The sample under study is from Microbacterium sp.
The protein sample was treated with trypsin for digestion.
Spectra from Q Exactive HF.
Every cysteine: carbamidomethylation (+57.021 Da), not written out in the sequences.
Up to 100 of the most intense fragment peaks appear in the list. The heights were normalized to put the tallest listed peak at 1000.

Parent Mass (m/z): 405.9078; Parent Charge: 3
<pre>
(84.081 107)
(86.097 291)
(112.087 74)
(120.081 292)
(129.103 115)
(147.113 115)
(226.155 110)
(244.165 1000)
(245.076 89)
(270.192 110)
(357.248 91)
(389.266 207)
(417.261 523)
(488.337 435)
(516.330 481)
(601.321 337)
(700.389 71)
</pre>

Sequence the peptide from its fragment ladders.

With a charge of 3+, the precursor at m/z 405.9078 amounts to 1214.702 Da as a neutral molecule.

y series, C-terminal end first, starting from the mass of water plus a proton (19.018):
y1 147.113: +128.095 = K
y2 244.165: +97.052 = P
y3 357.248: +113.083 = L/I
y5 601.321: +244.073 = a gap (could be D + E, or M(+15.99) + P, in either order)
y6 700.389: +99.068 = V
Taking the last y ion from MH+ leaves 515.32 = a gap that this step does not resolve

b series, reading in from the N-terminus, initial value a proton (1.007):
b2 270.192: +269.185 = a gap (could be L/I + R, in either order)
b3 417.261: +147.069 = F
b4 516.330: +99.069 = V

Result: <269.185>FVV<244.073>LPK, incomplete where a mass is shown. Any L could be I.

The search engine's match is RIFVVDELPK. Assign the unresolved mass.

269.185 = RI (calculated 269.185)
244.073 = DE (calculated 244.070)
Peptide mass: 1214.702 Da (calculated).

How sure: 0.99
Assigned peaks: 147.113 is y1, 244.165 is y2, 357.248 is y3, 601.321 is y5, 700.389 is y6, 270.192 is b2, 417.261 is b3, 516.330 is b4, 129.103 is y1-H2O, 226.155 is y2-H2O, 389.266 is a3, 488.337 is a4, 245.076 is internal-DE, 84.081 is K-NH3 immonium, 86.097 is L/I immonium, 112.087 is R-NH3 immonium, 120.081 is F immonium